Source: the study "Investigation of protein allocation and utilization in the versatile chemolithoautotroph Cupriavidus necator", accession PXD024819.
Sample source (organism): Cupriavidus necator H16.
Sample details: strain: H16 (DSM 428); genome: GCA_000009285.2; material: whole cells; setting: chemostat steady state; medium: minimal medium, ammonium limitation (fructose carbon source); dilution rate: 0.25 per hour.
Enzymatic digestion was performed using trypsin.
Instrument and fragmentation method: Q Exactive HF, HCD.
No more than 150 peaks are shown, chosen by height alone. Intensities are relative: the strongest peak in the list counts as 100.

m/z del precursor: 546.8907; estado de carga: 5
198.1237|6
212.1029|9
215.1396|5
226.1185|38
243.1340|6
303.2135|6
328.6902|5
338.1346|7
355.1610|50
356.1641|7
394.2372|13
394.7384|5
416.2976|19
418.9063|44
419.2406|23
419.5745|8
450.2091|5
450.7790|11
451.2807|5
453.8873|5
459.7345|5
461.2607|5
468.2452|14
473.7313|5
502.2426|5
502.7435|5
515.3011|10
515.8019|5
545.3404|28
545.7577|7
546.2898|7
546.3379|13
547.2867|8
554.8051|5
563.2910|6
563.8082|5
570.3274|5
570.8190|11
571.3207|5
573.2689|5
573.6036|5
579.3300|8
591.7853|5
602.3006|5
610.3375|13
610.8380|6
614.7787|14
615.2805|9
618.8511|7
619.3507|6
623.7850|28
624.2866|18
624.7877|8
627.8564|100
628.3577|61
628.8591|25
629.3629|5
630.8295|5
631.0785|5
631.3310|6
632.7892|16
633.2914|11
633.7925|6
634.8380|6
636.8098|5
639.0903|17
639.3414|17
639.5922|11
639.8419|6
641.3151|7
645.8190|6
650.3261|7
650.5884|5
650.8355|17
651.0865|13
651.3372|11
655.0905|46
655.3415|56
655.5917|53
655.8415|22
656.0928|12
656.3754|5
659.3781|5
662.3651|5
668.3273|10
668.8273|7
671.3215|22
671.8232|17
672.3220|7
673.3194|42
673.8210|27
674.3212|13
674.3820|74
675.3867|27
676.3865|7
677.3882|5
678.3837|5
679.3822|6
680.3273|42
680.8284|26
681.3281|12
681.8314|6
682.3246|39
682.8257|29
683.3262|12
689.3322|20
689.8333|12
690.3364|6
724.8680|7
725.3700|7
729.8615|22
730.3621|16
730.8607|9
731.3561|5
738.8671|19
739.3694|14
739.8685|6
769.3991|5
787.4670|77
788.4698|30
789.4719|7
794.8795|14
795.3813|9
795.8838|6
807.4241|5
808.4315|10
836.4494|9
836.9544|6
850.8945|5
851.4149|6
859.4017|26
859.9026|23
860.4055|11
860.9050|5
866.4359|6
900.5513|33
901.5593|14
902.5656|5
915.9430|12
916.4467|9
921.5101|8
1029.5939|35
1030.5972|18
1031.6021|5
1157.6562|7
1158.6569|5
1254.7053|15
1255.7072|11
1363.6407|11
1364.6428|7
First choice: IPNTHLVM(ox)HGSSSVPQELLEEIRK
Chance of being right: 0.99
Error: +0.0 ppm; Matched intensity: 55%; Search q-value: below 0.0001; Species: Cupriavidus necator; Residues the ladder does not order: I1-H5, L6-H9, G10-S11, R23-K24
Identified fragments: internal-PQ-CO (198.1237), internal-PN (212.1029), internal-EL-CO (215.1396), internal-PQ (226.1185), internal-EL (243.1340), y_2 (303.2135), y_5-H2O(2+) (328.6902), internal-PQE (355.1610), internal-PQE iso1 (356.1641), y_6(2+) (394.2372), y_6(2+) iso1 (394.7384), y_3 (416.2976), y_10(3+) (418.9063), y_10(3+) iso1 (419.2406), y_10(3+) iso2 (419.5745), internal-PNTH (450.2091), y_7(2+) (450.7790), y_7(2+) iso1 (451.2807), internal-PQEL (468.2452), y_8(2+) (515.3011), y_8(2+) iso1 (515.8019), b_5 (563.2910), y_9-H2O(2+) (570.3274), y_9-NH3(2+) (570.8190), y_9-NH3(2+) iso1 (571.3207), y_9(2+) (579.3300), b_11(2+) (602.3006), y_10-H2O(2+) (618.8511), y_10-H2O(2+) iso1 (619.3507), y_10(2+) (627.8564), y_10(2+) iso1 (628.3577), y_10(2+) iso2 (628.8591), y_10(2+) iso3 (629.3629), b_12-H2O(2+) (636.8098), b_12(2+) (645.8190), y_5-H2O (656.3754), internal-PNTHLV (662.3651), y_5 (674.3820), y_5 iso1 (675.3867), y_5 iso2 (676.3865), y_5 iso3 (677.3882), b_13-H2O(2+) (680.3273), b_13-H2O(2+) iso1 (680.8284), b_13-H2O(2+) iso2 (681.3281), b_13-H2O(2+) iso3 (681.8314), b_13(2+) (689.3322), b_13(2+) iso1 (689.8333), b_13(2+) iso2 (690.3364), b_14-H2O(2+) (729.8615), b_14-H2O(2+) iso1 (730.3621), b_14-H2O(2+) iso2 (730.8607), b_14-H2O(2+) iso3 (731.3561), b_14(2+) (738.8671), b_14(2+) iso1 (739.3694), b_14(2+) iso2 (739.8685), y_6 (787.4670), y_6 iso1 (788.4698), y_6 iso2 (789.4719), y_15(2+) (836.4494), y_15(2+) iso1 (836.9544), b_16(2+) (851.4149), y_7 (900.5513), y_7 iso1 (901.5593), y_7 iso2 (902.5656), b_17(2+) (915.9430), b_17(2+) iso1 (916.4467), y_8 (1029.5939), y_8 iso1 (1030.5972), y_8 iso2 (1031.6021), y_9 (1157.6562), y_9 iso1 (1158.6569), y_10 (1254.7053), y_10 iso1 (1255.7072)